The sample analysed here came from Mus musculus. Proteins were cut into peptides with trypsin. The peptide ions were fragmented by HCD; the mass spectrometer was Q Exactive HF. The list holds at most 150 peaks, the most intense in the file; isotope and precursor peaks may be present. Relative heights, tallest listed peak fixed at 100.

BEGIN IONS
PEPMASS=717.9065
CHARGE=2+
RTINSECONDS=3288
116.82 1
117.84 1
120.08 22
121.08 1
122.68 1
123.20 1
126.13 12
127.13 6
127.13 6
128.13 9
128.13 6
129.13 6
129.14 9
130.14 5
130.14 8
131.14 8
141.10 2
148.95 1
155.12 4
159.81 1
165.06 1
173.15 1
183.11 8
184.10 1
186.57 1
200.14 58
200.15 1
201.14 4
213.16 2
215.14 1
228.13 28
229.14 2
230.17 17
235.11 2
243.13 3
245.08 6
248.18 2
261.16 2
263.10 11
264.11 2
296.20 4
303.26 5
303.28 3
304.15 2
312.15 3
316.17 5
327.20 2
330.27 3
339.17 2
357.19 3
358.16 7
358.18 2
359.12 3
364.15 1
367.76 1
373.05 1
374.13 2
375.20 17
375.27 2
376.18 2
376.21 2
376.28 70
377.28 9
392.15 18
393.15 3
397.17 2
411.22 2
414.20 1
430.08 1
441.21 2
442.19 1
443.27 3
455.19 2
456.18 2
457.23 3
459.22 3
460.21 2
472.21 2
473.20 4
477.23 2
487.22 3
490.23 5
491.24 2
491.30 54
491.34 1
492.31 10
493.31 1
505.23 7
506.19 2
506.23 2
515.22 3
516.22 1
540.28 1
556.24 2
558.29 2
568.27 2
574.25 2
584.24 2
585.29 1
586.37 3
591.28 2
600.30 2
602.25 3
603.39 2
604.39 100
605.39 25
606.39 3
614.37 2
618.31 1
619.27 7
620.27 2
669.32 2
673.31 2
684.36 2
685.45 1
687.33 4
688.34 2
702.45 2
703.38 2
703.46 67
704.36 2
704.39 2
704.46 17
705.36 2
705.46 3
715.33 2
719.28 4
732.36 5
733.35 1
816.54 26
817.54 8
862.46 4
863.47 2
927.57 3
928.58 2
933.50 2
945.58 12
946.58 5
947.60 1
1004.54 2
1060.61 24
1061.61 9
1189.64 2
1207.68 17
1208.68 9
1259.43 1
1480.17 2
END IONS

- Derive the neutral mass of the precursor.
  The calculation (m/z − 1.00728) × 2 returns 1433.798 Da.

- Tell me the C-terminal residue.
  It is lysine (K).

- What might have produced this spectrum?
  NLFDELVLDK[TMT6plex] (prob. 0.99)

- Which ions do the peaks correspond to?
  y1 = 376.28 | y2 = 491.30 | y3 = 604.39 | y4 = 703.46 | y5 = 816.54 | y6 = 945.58 | y7 = 1060.61 | y8 = 1207.68 | b2 = 228.13 | b3 = 375.20 | b4 = 490.23 | b5 = 619.27 | b6 = 732.36 | y3-18 = 586.37 | y4-18 = 685.45 | y6-18 = 927.57 | b3-18 = 357.19 | b4-17 = 473.20 | b5-17 = 602.25 | b6-17 = 715.33 | a2 = 200.14 | a5 = 591.28 | a6 = 704.36 | int(LV) = 213.16 | int(EL-28) = 215.14 | int(FD-28) = 235.11 | int(EL) = 243.13 | int(DE) = 245.08 | int(LF) = 261.16 | int(FD) = 263.10 | int(FDE-18) = 374.13 | int(LFD) = 376.18 | int(FDE) = 392.15 | int(DELV) = 457.23 | int(LFDE) = 505.23 | imm(F) = 120.08 | cleaved tag = 230.17 | reporter ion = 126.13 | reporter ion = 127.13 | reporter ion = 127.13 | reporter ion = 128.13 | reporter ion = 128.13 | reporter ion = 129.13 | reporter ion = 129.14 | reporter ion = 130.14 | reporter ion = 130.14 | reporter ion = 131.14 | imm(F) M+1 = 121.08 | a2 M+1 = 201.14 | b2 M+1 = 229.14 | int(FD) M+1 = 264.11 | b3 M+1 = 376.21 | y1 M+1 = 377.28 | int(FDE) M+1 = 393.15 | b4 M+1 = 491.24 | y2 M+1 = 492.31 | y2 M+2 = 493.31 | int(LFDE) M+1 = 506.23 | y3 M+1 = 605.39 | y3 M+2 = 606.39 | b5 M+1 = 620.27 | y4 M+1 = 704.46 | a6 M+1 = 705.36 | y4 M+2 = 705.46 | y5 M+1 = 817.54 | y6-18 M+1 = 928.58 | y6 M+1 = 946.58 | y7 M+1 = 1061.61 | y8 M+1 = 1208.68

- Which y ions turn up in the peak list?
  y1, y2, y3, y4, y5, y6, y7 and y8.

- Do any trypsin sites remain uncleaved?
  Missed cleavages: none.